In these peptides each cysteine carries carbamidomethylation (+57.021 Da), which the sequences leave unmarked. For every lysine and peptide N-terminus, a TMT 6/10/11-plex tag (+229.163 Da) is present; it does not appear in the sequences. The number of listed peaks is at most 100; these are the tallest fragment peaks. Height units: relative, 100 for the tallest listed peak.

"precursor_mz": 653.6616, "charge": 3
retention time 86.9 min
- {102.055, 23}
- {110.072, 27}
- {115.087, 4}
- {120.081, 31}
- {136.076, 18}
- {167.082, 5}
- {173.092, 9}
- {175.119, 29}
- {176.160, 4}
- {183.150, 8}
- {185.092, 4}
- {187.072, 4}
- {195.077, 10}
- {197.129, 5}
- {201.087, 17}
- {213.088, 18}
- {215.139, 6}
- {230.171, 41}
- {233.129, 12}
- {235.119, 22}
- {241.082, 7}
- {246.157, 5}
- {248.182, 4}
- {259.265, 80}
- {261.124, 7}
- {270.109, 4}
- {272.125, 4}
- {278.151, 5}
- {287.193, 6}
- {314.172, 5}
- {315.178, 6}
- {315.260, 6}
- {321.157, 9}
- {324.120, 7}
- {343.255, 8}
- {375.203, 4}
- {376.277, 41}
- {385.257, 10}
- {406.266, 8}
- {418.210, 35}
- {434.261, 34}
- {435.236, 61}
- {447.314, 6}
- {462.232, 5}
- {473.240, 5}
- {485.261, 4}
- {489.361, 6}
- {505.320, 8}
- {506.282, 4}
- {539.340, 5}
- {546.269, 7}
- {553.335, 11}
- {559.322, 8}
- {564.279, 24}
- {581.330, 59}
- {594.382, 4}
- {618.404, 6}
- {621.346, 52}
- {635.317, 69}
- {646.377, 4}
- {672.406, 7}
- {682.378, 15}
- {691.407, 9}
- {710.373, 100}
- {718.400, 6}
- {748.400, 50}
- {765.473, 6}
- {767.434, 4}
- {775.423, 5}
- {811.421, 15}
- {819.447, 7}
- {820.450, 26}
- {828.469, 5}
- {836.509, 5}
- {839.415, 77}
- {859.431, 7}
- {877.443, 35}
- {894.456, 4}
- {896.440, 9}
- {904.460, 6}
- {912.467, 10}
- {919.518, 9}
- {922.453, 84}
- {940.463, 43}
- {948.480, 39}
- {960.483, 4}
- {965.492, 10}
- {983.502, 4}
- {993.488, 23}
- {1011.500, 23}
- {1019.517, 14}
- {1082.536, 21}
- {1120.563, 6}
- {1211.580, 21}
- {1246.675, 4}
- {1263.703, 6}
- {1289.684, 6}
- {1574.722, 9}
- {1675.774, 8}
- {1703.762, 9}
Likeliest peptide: GFFEETAAEIAEPYR - 99%
Chemical formula: C87[13C]4H132N19[15N]O28
Calculated monoisotopic mass: 1957.9624 Da
Share of listed intensity explained: 65%
Backbone bonds with an ion: 13 of 14
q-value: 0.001
Species: Bacillus subtilis
Neutral mass: 1957.963 Da
Cleavage: one end was not made by the enzyme
Order not fixed by the main ion series: P13-Y14
Fragment assignments: y1 = 175.119 | y3 = 435.236 | y4 = 564.279 | y5 = 635.317 | y6 = 748.400 | y7 = 877.443 | y8 = 948.480 | y9 = 1019.517 | y10 = 1120.563 | b1 = 287.193 | b2 = 434.261 | b3 = 581.330 | b4 = 710.373 | b5 = 839.415 | b6 = 940.463 | b7 = 1011.500 | b8 = 1082.536 | b9 = 1211.580 | y2-NH3 = 321.157 | y3-NH3 = 418.210 | y4-H2O = 546.269 | y7-H2O = 859.431 | b6-H2O = 922.453 | b7-H2O = 993.488 | a2 = 406.266 | a3 = 553.335 | a4 = 682.378 | a5 = 811.421 | a6 = 912.467 | a7 = 983.502 | internal TA = 173.092 | internal AE = 201.087 | internal PY-CO = 233.129 | internal PY = 261.124 | internal AAE = 272.125 | internal AEI = 314.172 | immonium E = 102.055 | immonium F = 120.081 | immonium Y = 136.076 | cleaved tag = 230.171

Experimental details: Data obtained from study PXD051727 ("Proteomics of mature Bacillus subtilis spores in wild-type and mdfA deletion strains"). Derived from Bacillus subtilis PY79. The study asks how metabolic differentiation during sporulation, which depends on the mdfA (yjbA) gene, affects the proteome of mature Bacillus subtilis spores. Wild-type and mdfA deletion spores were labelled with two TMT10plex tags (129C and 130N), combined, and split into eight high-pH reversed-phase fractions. Protease used: trypsin. The mass spectrometer used for acquisition was Orbitrap Fusion.